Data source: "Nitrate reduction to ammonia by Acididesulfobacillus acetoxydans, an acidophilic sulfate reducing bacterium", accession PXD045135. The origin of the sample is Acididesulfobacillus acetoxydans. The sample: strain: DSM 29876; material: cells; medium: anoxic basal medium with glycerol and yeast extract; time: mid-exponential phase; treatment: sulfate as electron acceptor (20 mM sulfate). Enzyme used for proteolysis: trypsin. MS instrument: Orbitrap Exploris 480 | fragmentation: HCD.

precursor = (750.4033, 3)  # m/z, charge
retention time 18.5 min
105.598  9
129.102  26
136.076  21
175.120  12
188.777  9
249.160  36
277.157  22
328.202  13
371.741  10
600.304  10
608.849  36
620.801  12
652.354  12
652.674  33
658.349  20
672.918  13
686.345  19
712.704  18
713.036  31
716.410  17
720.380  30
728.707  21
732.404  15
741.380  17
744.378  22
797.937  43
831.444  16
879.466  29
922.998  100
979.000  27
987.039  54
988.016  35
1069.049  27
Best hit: IYQSYYSKPVHLDQRVPR (prob. 90%)
Monoisotopic mass: 2248.1753 Da; Mass error: +5.7 ppm; Matched intensity: 55%; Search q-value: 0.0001; Protein's organism: Acididesulfobacillus acetoxydans; Observed mass: 2248.188 Da; Order taken from the database: S7-K8, P9-D13, Q14-P17
What each peak is:
- imm(Y), 136.076
- y(1), 175.120
- a(2), 249.160
- b(2), 277.157
- y(5)^2, 328.202
- y(10)^2, 608.849
- y(16)^3, 658.349
- y(17)^3, 712.704
- y(17)^3 isotope, 713.036
- y(12)^2, 716.410
- y(13)^2, 797.937
- y(14)^2, 879.466
- y(15)^2, 922.998
- y(16)^2, 987.039